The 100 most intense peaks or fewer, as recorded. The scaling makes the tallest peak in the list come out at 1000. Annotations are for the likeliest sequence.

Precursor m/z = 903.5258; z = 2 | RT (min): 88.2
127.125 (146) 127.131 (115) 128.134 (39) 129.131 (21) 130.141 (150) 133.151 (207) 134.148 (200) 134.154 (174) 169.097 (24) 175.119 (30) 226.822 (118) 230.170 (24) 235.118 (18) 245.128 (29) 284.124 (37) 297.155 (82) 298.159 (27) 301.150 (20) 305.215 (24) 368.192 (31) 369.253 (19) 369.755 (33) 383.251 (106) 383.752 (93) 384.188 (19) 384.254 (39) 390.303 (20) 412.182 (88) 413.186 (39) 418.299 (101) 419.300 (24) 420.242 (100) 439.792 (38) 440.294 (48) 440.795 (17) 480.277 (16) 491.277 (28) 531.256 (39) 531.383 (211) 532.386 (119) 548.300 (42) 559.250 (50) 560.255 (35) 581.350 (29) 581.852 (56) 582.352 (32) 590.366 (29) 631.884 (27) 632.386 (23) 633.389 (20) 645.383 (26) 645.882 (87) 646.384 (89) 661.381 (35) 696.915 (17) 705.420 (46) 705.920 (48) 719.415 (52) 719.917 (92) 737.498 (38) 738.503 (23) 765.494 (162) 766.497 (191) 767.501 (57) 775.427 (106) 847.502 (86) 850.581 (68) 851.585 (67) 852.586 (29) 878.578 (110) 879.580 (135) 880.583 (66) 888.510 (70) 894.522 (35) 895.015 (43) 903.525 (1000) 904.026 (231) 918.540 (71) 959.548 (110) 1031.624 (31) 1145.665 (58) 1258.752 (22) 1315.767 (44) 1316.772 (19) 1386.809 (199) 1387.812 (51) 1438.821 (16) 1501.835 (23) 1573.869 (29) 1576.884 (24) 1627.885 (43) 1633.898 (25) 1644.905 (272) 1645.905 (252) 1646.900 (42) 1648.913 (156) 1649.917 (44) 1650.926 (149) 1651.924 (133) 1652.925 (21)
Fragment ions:
mz,ion
175.119,y1+
847.502,y7+
918.540,y8+
1031.624,y9+
1145.665,y10+
1258.752,y11+
1315.767,y12+
1386.809,y13+
420.242,b1+
491.277,b2+
548.300,b3+
661.381,b4+
775.427,b5+
888.510,b6+
959.548,b7+
633.389,a4+
894.522,parent-H2O++
895.015,parent-NH3++
903.525,parent++
305.215,intact tag
127.125,reporter ion
127.131,reporter ion
128.134,reporter ion
129.131,reporter ion
130.141,reporter ion
133.151,reporter ion
134.148,reporter ion
134.154,reporter ion
904.026,parent++ 13C
1316.772,y12+ 13C
1387.812,y13+ 13C
ID: (tmtpro)-DAGLNIAPFITLTR
Confidence in the match: very strong, 99%
Modifications: a TMTpro tag on the N-terminus | Formula: C76[13C]7H137N19[15N]2O23 | Explained intensity: 44% | Measured neutral mass: 1805.037 Da | Residues whose order the peaks leave open: P8-T13

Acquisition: Proteins were digested with trypsin. Recorded on Orbitrap Fusion Lumos.